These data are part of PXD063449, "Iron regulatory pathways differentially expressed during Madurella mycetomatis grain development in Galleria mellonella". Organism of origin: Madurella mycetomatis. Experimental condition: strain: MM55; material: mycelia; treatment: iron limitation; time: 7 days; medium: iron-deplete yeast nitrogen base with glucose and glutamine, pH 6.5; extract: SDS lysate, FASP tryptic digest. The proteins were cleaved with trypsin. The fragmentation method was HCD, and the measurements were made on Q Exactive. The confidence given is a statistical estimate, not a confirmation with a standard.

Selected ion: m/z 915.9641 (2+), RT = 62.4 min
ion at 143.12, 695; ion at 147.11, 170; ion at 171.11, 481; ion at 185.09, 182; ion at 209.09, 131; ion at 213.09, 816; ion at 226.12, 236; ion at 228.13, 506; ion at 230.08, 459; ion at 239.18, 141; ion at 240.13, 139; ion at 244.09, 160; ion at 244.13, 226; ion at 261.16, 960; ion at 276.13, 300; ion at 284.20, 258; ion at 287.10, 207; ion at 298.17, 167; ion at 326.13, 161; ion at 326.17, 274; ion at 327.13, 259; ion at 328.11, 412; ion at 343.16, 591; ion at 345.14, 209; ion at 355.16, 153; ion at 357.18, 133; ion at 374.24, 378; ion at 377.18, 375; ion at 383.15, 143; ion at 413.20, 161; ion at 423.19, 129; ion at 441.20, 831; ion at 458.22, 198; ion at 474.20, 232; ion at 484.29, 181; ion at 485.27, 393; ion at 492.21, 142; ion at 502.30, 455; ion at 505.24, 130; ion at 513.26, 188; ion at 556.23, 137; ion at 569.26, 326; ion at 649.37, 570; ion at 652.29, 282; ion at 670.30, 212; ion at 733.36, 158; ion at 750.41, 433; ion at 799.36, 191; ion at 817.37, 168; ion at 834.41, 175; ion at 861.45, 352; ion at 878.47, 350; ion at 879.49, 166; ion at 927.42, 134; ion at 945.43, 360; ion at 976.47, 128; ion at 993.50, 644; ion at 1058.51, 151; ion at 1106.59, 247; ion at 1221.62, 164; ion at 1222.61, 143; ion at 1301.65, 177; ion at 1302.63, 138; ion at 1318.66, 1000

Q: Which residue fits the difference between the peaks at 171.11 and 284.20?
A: The residue matching the gap of 113.09 is leucine or isoleucine (L/I), residue mass 113.08.

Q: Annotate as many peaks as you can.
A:
147.11	y1 +K
261.16	y2 +N
374.24	y3 +I
502.30	y4 +Q
649.37	y5 +F
750.41	y6 +T
878.47	y7 +Q
993.50	y8 +D
1106.59	y9 +I
1318.66	y11 +PD
171.11	b2 +GL
284.20	b3 +I
513.26	b5 +ND
244.13	y2-NH3
484.29	y4-H2O
485.27	y4-NH3
861.45	y7-NH3
976.47	y8-NH3
143.12	a2
185.09	int DP-CO
213.09	int DP
228.13	int IN
230.08	int ND
244.09	int DQ
276.13	int FQ
326.17	int PDI
327.13	int NDP
328.11	int DPD
343.16	int IND
345.14	int DQT
357.18	int IDQ
377.18	int QTF
441.20	int DPDI
458.22	int IDQT
492.21	int DQTF
505.24	int QTFQ
569.26	int PDIDQ
670.30	int PDIDQT

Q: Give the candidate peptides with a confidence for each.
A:
1) GLINDPDIDQTFQINK 99%

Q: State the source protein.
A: Phospho-2-dehydro-3-deoxyheptonate aldolase (MMYC01_209645, A0A175VQ54), residues 112 to 127.